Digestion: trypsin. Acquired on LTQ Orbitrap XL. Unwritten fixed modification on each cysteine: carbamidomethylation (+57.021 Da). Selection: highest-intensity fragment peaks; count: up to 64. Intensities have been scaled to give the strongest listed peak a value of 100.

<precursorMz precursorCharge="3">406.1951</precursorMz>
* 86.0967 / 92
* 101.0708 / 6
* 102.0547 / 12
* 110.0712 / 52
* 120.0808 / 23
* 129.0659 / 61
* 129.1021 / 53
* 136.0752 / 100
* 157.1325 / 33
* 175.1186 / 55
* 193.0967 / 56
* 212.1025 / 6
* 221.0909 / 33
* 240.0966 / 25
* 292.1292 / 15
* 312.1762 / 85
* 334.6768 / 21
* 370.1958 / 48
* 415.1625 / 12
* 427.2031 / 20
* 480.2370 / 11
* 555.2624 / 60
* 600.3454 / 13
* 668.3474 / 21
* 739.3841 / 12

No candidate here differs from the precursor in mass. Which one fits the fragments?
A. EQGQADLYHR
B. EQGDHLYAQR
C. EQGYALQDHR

Candidate C: EQGYALQDHR.

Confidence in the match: confident, 99%
Peaks accounted for:
immonium L/I 86.10
immonium Q 101.07
a1 102.05
immonium H 110.07
immonium Y 136.08
y1 175.12
internal GY-CO 193.10
internal GY 221.09
b2-H2O 240.10
internal GYA 292.13
y2 312.18
y5²⁺ 334.68
y6²⁺ 370.20
y3 427.20
y8²⁺ 480.24
y4 555.26
y5 668.35
y6 739.38